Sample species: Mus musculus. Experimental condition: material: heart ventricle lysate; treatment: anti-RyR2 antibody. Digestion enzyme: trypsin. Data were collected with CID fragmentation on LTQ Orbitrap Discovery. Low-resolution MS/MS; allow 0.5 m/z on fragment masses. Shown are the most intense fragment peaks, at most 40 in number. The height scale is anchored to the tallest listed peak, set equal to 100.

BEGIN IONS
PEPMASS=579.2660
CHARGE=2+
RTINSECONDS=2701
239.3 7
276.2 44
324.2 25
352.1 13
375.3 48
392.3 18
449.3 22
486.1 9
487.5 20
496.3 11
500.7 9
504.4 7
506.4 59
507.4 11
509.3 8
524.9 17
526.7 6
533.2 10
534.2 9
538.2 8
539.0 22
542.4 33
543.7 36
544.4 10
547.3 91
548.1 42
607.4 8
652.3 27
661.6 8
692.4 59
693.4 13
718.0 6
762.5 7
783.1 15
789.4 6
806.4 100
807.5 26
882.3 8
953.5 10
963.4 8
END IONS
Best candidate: [Carbamidomethyl]-M[Oxidation]FNWMVTR
Certainty: probable, 85%
Elemental formula: C51H76N14O13S2
Precursor mass error: +1.4 ppm
Intensity explained: 53%
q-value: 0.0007
Stretches of unproven order: T7-R8
Assignments: 276.2 -> y(2) | 324.2 -> a(2) | 352.1 -> b(2) | 375.3 -> y(3) | 449.3 -> b(3)-NH3 | 506.4 -> y(4) | 507.4 -> y(4) iso1 | 652.3 -> b(4) | 692.4 -> y(5) | 693.4 -> y(5) iso1 | 789.4 -> y(6)-NH3 | 806.4 -> y(6) | 807.5 -> y(6) iso1 | 882.3 -> b(6) | 953.5 -> y(7)